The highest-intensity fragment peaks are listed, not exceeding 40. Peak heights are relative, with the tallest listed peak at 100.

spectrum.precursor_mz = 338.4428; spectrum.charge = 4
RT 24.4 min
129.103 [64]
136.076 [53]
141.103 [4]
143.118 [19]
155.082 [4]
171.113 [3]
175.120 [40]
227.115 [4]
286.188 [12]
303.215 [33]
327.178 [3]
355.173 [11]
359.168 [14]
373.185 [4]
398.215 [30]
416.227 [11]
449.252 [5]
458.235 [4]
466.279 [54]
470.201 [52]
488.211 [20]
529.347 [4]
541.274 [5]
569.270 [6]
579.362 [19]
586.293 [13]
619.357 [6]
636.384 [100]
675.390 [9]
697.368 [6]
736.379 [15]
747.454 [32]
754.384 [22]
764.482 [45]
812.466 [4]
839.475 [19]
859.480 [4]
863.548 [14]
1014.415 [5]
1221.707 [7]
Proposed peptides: {"ESRDVKGLYKR": "99%"}
Elemental formula: C58H99N19O18
Calculated monoisotopic mass: 1349.7415 Da
Mass error: +0.4 ppm
Cleavages seen: 9 of 10
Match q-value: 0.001
From protein: Bifunctional 3'-phosphoadenosine 5'-phosphosulfate synthase 2 (PAPSS2, O95340)
Position in protein: 156-166
Peak annotations:
136.076  imm. Y
143.118  internal GL-CO
171.113  internal GL
175.120  y_1
286.188  y_2-NH3
303.215  y_2
355.173  b_3-H2O
359.168  internal SRD
373.185  b_3
449.252  y_3-NH3
458.235  internal SRDV
466.279  y_3
470.201  b_4-H2O
488.211  b_4
569.270  b_5-H2O
579.362  y_4
619.357  y_5-NH3
636.384  y_5
697.368  b_6-H2O
747.454  y_6-NH3
754.384  b_7-H2O
764.482  y_6
863.548  y_7
1221.707  y_10

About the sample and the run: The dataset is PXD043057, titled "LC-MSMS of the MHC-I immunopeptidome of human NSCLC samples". This sample is of Homo sapiens origin. Experimental condition: material: lung tumor tissue; clinical group: non-small cell lung carcinoma; extract: MHC class I immunoprecipitation (W6/32), eluted peptides. No enzymatic digestion preceded the measurement of these peptides. The instrument in this experiment was orbitrap.